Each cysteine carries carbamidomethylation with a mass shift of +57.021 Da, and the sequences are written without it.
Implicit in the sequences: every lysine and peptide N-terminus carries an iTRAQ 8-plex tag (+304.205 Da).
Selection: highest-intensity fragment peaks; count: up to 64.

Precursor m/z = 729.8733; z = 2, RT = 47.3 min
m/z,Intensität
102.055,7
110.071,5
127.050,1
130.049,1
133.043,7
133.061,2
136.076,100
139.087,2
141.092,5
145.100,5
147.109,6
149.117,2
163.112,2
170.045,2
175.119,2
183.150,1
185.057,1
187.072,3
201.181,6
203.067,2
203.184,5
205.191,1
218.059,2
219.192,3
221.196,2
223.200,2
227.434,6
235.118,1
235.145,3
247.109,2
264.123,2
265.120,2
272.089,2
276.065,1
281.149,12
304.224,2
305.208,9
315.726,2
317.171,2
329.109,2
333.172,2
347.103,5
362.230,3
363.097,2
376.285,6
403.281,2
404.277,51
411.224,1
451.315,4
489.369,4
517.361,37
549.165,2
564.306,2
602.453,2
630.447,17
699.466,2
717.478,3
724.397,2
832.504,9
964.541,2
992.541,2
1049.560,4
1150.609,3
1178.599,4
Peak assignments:
ion	m/z
imm(Y)	136.076
b1	404.277
b2	517.361
b3	630.447
y2	281.149
b5	832.504
imm(C(cam))	133.043
imm(E)	102.055
a1	376.285
internal-CGE	347.103
b8	1178.599
b7	1049.560
a2	489.369
internal-GE	187.072
b4	717.478
a8	1150.609
b4-H2O	699.466
internal-CG	218.059
b6	992.541
a6	964.541
internal-SD	203.067
a3	602.453
internal-SDC	363.097
internal-DC	276.065
internal-SD-H2O	185.057
Best match: VIISDCGEYV
Estimated confidence: 99%
Mods: only the fixed ones
Elemental formula: C57[13C]7H103N14[15N]O21S
Calculated monoisotopic mass: 1457.7379 Da
Share of listed intensity explained: 73%
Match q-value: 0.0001
Neutral mass: 1457.732 Da
Residues the ladder does not order: Y9-V10

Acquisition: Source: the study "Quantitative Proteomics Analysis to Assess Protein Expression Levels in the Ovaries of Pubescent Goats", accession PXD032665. The sample originates from Capra hircus. Sample details: strain: Anhui white goat; material: ovary; itraq mix: prepubertal and pubertal ovaries. Peptides were produced with trypsin as the protease. The mass spectrometer was Q Exactive HF.